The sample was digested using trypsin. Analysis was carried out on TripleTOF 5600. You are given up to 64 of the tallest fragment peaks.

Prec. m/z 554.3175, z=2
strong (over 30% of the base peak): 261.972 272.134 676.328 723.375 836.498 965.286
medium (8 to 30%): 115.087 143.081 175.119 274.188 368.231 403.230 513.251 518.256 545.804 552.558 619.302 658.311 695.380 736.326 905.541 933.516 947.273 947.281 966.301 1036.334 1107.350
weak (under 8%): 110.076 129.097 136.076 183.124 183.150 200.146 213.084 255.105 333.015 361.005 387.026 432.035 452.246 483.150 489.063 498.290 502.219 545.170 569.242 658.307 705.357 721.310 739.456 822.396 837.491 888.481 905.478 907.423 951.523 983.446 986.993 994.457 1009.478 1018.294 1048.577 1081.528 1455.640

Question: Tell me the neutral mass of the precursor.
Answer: The value is 1106.620 Da, the product of (m/z − 1.00728) and 2.

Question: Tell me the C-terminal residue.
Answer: Arginine, i.e. R.

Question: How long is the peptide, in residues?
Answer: 10 residues long.

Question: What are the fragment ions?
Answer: y8 at 836.50; b2 at 272.13; b7 at 723.38; a7 at 695.38; prec-NH3 2+ at 545.80; y1 at 175.12; b9 at 933.52; y3-NH3 at 368.23; b5 at 513.25; b2-NH3 at 255.11; y9 at 951.52; b7-H2O at 705.36; y7 at 739.46

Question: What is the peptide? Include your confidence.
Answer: RDPSGPLPLR
Certainty: 99%

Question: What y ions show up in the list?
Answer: y1, y7, y8 and y9.

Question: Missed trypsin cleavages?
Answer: The chain stayed uncut after R1, which makes 1.

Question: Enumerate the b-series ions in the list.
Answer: b2, b5, b7 and b9.